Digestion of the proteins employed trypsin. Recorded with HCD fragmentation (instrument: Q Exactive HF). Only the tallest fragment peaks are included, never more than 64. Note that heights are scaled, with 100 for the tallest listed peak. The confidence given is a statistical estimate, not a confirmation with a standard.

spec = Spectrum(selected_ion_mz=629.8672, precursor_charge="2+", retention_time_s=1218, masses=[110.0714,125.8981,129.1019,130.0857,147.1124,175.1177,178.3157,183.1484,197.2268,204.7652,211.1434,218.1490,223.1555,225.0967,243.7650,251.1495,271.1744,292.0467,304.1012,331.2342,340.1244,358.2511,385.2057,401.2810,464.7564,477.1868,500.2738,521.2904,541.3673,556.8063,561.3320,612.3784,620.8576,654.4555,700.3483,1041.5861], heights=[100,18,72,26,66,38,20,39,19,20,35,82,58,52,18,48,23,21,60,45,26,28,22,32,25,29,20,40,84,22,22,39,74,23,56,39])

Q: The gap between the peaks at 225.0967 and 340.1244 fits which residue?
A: The residue mass of aspartate (D) is 115.0269, which matches the gap of 115.0277.

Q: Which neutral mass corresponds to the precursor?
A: The expression (m/z − 1.00728) × 2 evaluates to 1257.720 Da.

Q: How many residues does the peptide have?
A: It contains 11 residues.

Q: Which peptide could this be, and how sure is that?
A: HSDHKIPIIAK (confidence 0.99)

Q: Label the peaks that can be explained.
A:
- y1, 147.11
- y2, 218.15
- y3, 331.23
- y5, 541.37
- y6, 654.46
- y10++, 561.33
- b2, 225.10
- b3, 340.12
- b4, 477.19
- b8++, 464.76
- b9, 1041.59
- b9++, 521.29
- b10++, 556.81
- y1-H2O, 129.10
- y1-NH3, 130.09
- b6-H2O, 700.35
- precursor-H2O++, 620.86
- internal-IP-CO, 183.15
- internal-IP, 211.14
- Imm-H, 110.07

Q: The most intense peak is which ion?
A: m/z 110.0714 is identified as Imm-H, representing the immonium ion of histidine.

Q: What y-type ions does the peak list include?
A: y1, y2, y3, y5, y6 and y10.

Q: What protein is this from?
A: Pyruvate kinase (SAMN05192540_0981, A0A1H4KLY2, Maribacter dokdonensis), residues 212 to 222.